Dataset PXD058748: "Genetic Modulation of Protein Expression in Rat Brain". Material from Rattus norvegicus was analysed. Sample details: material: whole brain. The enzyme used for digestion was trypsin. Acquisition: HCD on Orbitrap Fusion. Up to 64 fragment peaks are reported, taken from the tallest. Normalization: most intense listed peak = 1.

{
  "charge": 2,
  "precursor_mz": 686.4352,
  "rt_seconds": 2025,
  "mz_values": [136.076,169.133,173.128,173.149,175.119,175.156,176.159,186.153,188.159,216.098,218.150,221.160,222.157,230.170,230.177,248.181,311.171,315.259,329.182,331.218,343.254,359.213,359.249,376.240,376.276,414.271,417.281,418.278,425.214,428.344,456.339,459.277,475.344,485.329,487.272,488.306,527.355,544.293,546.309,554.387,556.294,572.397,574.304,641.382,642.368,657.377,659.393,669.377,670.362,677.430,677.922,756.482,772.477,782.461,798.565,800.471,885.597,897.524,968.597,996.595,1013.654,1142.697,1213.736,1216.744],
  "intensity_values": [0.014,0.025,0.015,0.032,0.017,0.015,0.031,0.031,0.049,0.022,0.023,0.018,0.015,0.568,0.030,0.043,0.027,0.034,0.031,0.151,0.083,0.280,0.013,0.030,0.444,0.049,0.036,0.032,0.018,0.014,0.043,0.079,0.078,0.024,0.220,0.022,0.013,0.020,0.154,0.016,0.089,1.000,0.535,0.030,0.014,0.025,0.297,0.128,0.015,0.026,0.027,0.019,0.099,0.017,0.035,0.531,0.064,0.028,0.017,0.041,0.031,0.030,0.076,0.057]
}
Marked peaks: 376.276 is y1 +K[+229.1629] | 475.344 is y2 +V | 572.397 is y3 +P | 798.565 is y5 +LL | 885.597 is y6 +S | 1013.654 is y7 +Q | 359.213 is b1 +[+229.1629]-E | 487.272 is b2 +Q | 574.304 is b3 +S | 800.471 is b5 +LL | 897.524 is b6 +P | 996.595 is b7 +V | 359.249 is y1-NH3 | 554.387 is y3-H2O | 556.294 is b3-H2O | 669.377 is b4-H2O | 670.362 is b4-NH3 | 782.461 is b5-H2O | 331.218 is a1 | 459.277 is a2 | 546.309 is a3 | 772.477 is a5 | 968.597 is a7 | 677.430 is p-H2O^2+ | 677.922 is p-NH3^2+ | 216.098 is internal-QS | 311.171 is internal-QSL-H2O | 329.182 is internal-QSL | 230.170 is intact tag
What it could be:
  [+229.1629]-EQSLLPVK[+229.1629]: 0.99
Precursor error: +1.4 ppm; Share of listed intensity explained: 78%; Backbone bonds with an ion: 6 of 7; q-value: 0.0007; Residues whose order the peaks leave open: none